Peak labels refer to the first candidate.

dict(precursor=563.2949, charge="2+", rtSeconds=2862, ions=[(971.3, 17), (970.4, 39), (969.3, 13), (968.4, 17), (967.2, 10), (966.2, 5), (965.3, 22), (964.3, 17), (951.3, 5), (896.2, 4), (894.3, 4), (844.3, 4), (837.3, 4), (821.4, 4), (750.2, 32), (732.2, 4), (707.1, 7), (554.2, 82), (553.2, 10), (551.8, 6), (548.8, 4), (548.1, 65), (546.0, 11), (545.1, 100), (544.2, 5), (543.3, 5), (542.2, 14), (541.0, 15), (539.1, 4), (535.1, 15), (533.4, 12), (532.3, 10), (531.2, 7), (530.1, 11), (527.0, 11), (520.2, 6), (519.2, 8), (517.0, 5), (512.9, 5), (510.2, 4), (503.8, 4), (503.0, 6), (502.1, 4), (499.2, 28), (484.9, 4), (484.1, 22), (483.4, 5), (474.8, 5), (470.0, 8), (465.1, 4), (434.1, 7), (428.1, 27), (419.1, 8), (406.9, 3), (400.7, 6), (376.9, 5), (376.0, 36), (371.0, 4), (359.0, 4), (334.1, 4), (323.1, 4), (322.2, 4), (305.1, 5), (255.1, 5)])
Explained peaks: 376.0 -> y4; 376.9 -> y4 13C; 419.1 -> b1; 554.2 -> precursor-H2O++; 750.2 -> b4; 837.3 -> b5; 951.3 -> b7
Match: (+304.21)-NTTESGGR, probability 0.98
Modifications: a TMTpro tag on the N-terminus
Theoretical neutral mass: 1124.5747 Da
Share of listed intensity explained: 21%
Backbone bonds with an ion: 4 of 7
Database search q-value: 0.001
From protein: Cysteine-rich PDZ-binding protein (CRIPT, Q9P021)
Observed mass: 1124.575 Da

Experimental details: Taxonomy: Homo sapiens. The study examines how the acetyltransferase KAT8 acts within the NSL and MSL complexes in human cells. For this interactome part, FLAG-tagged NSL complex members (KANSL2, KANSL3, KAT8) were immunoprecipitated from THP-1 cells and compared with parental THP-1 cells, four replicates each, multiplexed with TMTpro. Sample conditions: strain: THP-1; material: cells, anti-FLAG immunoprecipitate; treatment: anti-FLAG pull-down; mixed bait: parental, FLAG-KANSL2, FLAG-KANSL3, FLAG-KAT8. Protein cleavage by trypsin. Which instrument and fragmentation? Orbitrap Fusion Lumos and CID. Low-resolution MS/MS; allow 0.5 m/z on fragment masses.